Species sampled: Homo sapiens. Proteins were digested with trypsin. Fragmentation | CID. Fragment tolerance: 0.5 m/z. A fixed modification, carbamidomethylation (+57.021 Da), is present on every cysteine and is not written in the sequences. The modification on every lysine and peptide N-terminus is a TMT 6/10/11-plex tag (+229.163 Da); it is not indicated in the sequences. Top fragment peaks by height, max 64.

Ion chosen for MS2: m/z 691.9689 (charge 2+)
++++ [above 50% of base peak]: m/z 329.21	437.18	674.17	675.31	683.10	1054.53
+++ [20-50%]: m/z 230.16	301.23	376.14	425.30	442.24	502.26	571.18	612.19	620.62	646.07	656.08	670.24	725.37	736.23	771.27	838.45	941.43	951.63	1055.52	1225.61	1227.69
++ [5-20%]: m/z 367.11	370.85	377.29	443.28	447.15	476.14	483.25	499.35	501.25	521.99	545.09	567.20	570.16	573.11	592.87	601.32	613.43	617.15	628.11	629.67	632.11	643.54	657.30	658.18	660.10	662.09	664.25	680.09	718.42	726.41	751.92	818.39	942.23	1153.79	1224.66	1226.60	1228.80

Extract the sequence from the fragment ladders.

The precursor appears at m/z 691.9689 with charge 2+; its neutral mass is 1381.923 Da.

y ions, from the C-terminus, starting at water plus a proton (19.018):
y(n) 545.09: +526.07 = residues left unassigned
y(n) 658.18: +113.09 = L/I
y(n) 771.27: +113.09 = L/I
y(n) 941.43: +170.16 = a gap that fits A + V, or G + L/I (order open)
y(n) 1054.53: +113.10 = L/I
From the final y ion to the full peptide (MH+): 328.40 = V with the terminal +229.16

b series (read from the N-terminus; start 1.007, a proton):
b1 329.21: +328.20 = V with the terminal +229.16
b2 442.24: +113.03 = L/I
b3 499.35: +57.11 = G
b4 612.19: +112.84 = L/I
b5 725.37: +113.18 = L/I
b6 838.45: +113.08 = L/I
b7 951.63: +113.18 = L/I
MH+ minus water minus the last b ion: 413.29 = residues left unassigned

Reading, N- to C-terminus: VLGLLLL{413.29} (unresolved stretches are given as masses). L is written for L/I.

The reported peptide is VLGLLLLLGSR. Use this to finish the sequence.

413.29 Da is LGSR, whose residues add up to 413.239.
The whole peptide comes to 1381.922 Da, against 1381.923 measured.

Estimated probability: 99%
Assignments: 683.10 = precursor-H2O 2+, 329.21 = b1, 1054.53 = y10, 941.43 = y9, 951.63 = b7, 725.37 = b5, 838.45 = b6, 1055.52 = y10 isotope, 442.24 = b2, 301.23 = a1, 612.19 = b4, 771.27 = y7, 499.35 = b3, 658.18 = y6, 545.09 = y5, 443.28 = b2 isotope, 726.41 = b5 isotope